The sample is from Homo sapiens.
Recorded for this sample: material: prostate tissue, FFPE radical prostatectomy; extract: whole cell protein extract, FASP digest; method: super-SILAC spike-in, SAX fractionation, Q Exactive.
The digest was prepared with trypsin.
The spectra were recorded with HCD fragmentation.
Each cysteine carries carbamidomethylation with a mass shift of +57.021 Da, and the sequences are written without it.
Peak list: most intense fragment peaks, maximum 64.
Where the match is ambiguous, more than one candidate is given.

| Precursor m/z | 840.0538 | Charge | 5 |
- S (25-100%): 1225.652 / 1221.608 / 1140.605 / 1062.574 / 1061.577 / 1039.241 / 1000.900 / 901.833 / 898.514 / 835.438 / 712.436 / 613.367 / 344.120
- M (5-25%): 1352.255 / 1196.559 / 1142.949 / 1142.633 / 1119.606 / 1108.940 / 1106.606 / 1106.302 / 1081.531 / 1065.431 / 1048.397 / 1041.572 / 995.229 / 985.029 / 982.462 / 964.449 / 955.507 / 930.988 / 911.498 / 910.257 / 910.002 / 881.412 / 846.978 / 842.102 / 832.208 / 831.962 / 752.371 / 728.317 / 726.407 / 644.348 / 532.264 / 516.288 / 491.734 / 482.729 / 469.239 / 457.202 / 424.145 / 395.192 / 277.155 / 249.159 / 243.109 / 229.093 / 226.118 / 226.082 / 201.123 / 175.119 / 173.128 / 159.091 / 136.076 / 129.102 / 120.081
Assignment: KNPEPWETVDPTVPQKLITINQQWKPIEELQNVQR (good, 90%)
Modified residues: none
Molecular formula: C189H299N51O57
Monoisotopic mass: 4195.2066 Da
Share of listed intensity explained: 34%
Protein: Normal mucosa of esophagus-specific gene 1 protein (NMES1, Q9C002)
Species: Homo sapiens
Observed mass: 4195.233 Da
What each peak is: 159.091 [imm W] | 175.119 [y1] | 226.118 [b2-NH3] | 469.239 [b4] | 482.729 [b8-H2O²⁺] | 491.734 [b8²⁺] | 516.288 [y4] | 532.264 [b9-H2O²⁺] | 644.348 [y5] | 752.371 [b6] | 881.412 [b7] | 901.833 [y22³⁺] | 955.507 [y15²⁺] | 964.449 [b8-H2O] | 982.462 [b8] | 1000.900 [y25³⁺] | 1039.241 [y26³⁺] | 1062.574 [y17²⁺] | 1081.531 [b9] | 1196.559 [b10] | 1225.652 [y10] | 1352.255 [y22²⁺]